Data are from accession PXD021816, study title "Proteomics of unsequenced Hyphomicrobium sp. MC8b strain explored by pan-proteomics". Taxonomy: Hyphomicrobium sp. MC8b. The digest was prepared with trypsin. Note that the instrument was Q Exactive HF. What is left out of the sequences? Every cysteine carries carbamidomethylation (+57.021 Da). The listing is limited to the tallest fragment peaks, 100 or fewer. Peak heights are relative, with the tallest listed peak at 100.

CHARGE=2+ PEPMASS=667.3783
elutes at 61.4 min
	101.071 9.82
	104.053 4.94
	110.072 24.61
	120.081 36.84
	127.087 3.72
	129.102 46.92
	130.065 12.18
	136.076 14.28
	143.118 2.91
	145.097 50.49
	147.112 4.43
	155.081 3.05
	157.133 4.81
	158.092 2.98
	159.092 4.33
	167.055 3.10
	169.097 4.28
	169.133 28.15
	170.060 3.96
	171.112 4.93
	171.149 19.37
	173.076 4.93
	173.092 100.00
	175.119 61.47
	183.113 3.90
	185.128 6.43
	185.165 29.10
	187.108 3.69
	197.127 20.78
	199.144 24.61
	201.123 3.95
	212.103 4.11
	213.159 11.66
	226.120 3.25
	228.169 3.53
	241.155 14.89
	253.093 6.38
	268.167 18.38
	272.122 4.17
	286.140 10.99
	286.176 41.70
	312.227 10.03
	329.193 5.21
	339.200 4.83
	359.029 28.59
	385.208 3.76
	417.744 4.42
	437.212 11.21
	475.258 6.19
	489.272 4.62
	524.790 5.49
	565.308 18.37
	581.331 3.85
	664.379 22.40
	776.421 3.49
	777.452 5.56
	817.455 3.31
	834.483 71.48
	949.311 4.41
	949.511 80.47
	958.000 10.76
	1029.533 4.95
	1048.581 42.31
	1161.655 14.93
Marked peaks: 120.081 (Imm-F) | 158.092 (y1-NH3) | 175.119 (y1) | 286.140 (IDG internal) | 385.208 (DGLV internal) | 417.744 (y7^2) | 437.212 (y3) | 475.258 (y8^2) | 565.308 (y4) | 664.379 (y5) | 817.455 (y7-NH3) | 834.483 (y7) | 949.511 (y8)
Interpretation: SALIDGLVKFDR - 98%
Modified residues: none; Elemental formula: C60H100N16O18; Monoisotopic mass: 1332.7402 Da; Precursor mass error: +1.4 ppm; Intensity explained: 32%; Bond coverage: 6 of 11; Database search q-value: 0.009; Source protein: Penicillin-binding protein 1A (HYPDE_27708, N0B9L1); Residues: 331-342